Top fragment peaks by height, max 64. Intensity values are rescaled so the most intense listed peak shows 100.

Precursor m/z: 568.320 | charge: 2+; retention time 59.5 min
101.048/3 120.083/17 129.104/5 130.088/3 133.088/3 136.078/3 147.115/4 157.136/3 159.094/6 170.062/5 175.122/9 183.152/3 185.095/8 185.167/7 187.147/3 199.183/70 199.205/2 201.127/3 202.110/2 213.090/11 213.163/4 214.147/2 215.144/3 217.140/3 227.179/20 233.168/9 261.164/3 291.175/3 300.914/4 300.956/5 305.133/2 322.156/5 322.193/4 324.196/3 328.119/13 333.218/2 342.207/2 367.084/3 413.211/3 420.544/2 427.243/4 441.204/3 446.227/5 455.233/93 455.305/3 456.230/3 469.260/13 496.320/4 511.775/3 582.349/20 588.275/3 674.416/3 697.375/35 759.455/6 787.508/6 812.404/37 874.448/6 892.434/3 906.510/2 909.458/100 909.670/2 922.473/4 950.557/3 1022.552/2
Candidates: {"ILPDDLFFR": 0.99}
Formula: C55H82N12O14 | Theoretical neutral mass: 1134.6073 Da | Explained intensity: 77% | Bond coverage: 8 of 8 | Organism: Carnobacterium divergens | Measured neutral mass: 1134.625 Da
Identified fragments: [(175.122, "y1"), (322.193, "y2"), (469.260, "y3"), (582.349, "y4"), (697.375, "y5"), (812.404, "y6"), (909.458, "y7"), (455.233, "y7++"), (1022.552, "y8"), (511.775, "y8++"), (227.179, "b2"), (892.434, "y7-NH3"), (446.227, "y7-H2O++"), (199.183, "a2"), (185.095, "internal-PD-CO"), (213.090, "internal-PD"), (233.168, "internal-LF-CO"), (261.164, "internal-LF"), (328.119, "internal-PDD"), (441.204, "internal-LPDD"), (588.275, "internal-PDDLF"), (120.083, "immonium F")]

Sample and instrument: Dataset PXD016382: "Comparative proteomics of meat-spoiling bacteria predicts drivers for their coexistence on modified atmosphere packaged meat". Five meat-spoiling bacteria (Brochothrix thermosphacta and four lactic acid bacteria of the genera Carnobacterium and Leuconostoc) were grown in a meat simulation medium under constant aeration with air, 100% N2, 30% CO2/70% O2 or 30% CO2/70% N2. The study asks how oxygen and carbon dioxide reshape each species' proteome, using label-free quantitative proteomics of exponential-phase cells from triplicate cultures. Sample conditions: material: bacterial cells; medium: meat simulation medium; time: exponential growth phase. Proteins were proteolysed with trypsin. The mass spectrometer used was Q Exactive HF-X, with HCD as the fragmentation method.